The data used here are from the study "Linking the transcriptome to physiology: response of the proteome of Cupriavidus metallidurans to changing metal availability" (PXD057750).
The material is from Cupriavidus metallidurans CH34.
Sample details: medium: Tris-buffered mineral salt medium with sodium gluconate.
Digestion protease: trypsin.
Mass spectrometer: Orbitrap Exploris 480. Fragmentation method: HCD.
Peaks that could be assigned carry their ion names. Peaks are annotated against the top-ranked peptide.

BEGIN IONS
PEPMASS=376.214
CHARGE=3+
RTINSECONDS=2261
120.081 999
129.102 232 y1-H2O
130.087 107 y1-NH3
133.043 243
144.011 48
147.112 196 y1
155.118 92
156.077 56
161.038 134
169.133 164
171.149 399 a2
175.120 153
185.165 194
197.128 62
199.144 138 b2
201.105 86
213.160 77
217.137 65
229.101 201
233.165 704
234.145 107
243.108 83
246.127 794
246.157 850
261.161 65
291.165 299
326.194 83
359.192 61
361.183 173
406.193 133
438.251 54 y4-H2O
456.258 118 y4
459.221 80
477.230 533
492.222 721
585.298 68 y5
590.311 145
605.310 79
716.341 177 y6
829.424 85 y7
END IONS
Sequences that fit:
- VVVLMEHTAK [probable, 90%]
Formula: C50H87N13O14S; From protein: Acetyl-CoA:acetoacetyl-CoA transferase, beta subunit (atoA, Q1LP86); Species: Cupriavidus metallidurans; Residues whose order the peaks leave open: H7-A9